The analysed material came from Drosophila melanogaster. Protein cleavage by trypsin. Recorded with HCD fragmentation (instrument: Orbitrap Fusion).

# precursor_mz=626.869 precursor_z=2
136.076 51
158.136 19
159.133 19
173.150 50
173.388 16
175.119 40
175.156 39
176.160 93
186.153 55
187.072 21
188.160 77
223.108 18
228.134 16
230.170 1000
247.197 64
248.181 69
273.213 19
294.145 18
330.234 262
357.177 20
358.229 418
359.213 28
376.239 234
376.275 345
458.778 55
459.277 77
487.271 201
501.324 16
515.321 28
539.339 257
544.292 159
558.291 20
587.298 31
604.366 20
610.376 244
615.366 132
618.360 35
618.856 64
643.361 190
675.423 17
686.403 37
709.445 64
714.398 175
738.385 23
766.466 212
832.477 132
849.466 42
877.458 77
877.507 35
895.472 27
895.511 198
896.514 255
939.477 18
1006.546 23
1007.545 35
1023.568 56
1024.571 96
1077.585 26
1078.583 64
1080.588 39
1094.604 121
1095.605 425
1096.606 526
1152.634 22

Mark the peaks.
y1 = 376.275, y2 = 539.339, y3 = 610.376, y4 = 709.445, y5 = 766.466, y6 = 895.511, b1 = 358.229, b2 = 487.271, b3 = 544.292, b4 = 643.361, b5 = 714.398, b6 = 877.458, a1 = 330.234, a2 = 459.277, a4 = 615.366, a5 = 686.403, a6 = 849.466, prec-NH3++ = 618.360, internal EG = 187.072, internal GVA = 228.134, internal EGVA = 357.177, imm(Y) = 136.076, tag ion = 230.170

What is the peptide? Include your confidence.
(+229.16)-QEGVAYK(+229.16)
How sure: confident, 99%
Competing matches: none close

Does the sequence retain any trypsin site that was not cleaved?
The peptide contains none.

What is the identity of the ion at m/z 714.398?
m/z 714.398, ion b5, the first 5 residues (QEGVA), charge 1+.

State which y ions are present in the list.
y1, y2, y3, y4, y5 and y6.

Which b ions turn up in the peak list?
b1, b2, b3, b4, b5 and b6.